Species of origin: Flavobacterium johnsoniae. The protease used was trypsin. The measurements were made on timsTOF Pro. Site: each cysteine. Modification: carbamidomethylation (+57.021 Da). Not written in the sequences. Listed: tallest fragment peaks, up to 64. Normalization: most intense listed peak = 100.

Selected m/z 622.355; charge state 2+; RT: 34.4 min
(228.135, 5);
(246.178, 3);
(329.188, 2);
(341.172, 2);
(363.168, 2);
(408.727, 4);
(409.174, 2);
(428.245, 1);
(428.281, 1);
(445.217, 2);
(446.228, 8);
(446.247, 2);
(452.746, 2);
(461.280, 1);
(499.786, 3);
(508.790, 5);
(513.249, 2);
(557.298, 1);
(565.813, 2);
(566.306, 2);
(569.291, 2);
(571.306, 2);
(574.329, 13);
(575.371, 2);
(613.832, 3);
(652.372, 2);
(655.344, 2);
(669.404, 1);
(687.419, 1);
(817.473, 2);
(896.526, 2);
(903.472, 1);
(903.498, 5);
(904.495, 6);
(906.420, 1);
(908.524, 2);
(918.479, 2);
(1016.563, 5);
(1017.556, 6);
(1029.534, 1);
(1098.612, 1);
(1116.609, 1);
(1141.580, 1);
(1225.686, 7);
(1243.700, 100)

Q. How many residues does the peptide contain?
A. Number of residues: 11.

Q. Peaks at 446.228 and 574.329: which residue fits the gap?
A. The gap amounts to 128.101; the matching residue is lysine (K) at residue mass 128.095.

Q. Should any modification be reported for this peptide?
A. The answer is no.

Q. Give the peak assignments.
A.
* 446.23 = y4
* 574.33 = y5 +K
* 687.42 = y6 +I
* 408.73 = y7++ +E
* 903.50 = y8 +S
* 1016.56 = y9 +I
* 508.79 = y9++
* 565.81 = y10++ +N
* 228.14 = b2 +LN
* 428.25 = b4 +IS
* 557.30 = b5 +E
* 669.40 = y6-H2O
* 499.79 = y9-H2O++
* 652.37 = b6-H2O
* 613.83 = precursor-NH3++
* 1243.70 = precursor

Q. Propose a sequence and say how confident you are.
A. LNISEIKPSSR
Confidence: confident
Not ruled out: none close